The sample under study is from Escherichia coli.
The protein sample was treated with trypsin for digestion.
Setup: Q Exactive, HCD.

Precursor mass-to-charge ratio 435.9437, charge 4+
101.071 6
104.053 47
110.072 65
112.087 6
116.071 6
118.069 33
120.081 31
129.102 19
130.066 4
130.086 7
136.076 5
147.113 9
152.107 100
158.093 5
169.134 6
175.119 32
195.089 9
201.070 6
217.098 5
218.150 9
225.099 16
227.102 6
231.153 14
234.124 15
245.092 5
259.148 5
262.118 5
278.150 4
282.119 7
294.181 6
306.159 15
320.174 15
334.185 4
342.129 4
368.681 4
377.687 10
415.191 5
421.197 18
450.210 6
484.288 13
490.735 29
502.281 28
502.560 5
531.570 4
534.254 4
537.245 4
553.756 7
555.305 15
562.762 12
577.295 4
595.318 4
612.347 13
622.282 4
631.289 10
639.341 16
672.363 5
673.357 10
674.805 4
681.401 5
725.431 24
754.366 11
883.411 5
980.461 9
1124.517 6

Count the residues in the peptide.
It contains 14 residues.

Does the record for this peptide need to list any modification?
Yes. Mods: crotonylation on K12.

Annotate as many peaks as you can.
175.119 (y1) | 306.159 (y2) | 502.281 (y3) | 639.341 (y4) | 320.174 (y4++) | 754.366 (y5) | 377.687 (y5++) | 883.411 (y6) | 980.461 (y7) | 490.735 (y7++) | 534.254 (y8++) | 1124.517 (y9) | 562.762 (y9++) | 631.289 (y10++) | 421.197 (y10+++) | 674.805 (y11++) | 450.210 (y11+++) | 537.245 (y13+++) | 158.093 (y1-NH3) | 368.681 (y5-H2O++) | 553.756 (y9-H2O++) | 622.282 (y10-H2O++) | 195.089 (int(HG)) | 225.099 (int(SH)) | 227.102 (int(PE)) | 234.124 (int(NF-CO)) | 262.118 (int(NF)) | 282.119 (int(SHG)) | 334.185 (int(HK(+68.03))) | 342.129 (int(PED)) | 104.053 (imm M) | 110.072 (imm H) | 112.087 (imm R-NH3) | 120.081 (imm F)

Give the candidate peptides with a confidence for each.
MNFSHGSPEDHK(+68.03)MR
Posterior probability: 99%
Alternatives: n/a

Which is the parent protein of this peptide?
Pyruvate kinase II (pykA, P21599), residues 37 to 50.

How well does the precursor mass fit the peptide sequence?
From the calculated m/z, 435.9450, an error of -2.9 ppm follows.

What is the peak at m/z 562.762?
m/z 562.762 is identified as y9++, representing the last 9 residues (GSPEDHKMR), charge 2+.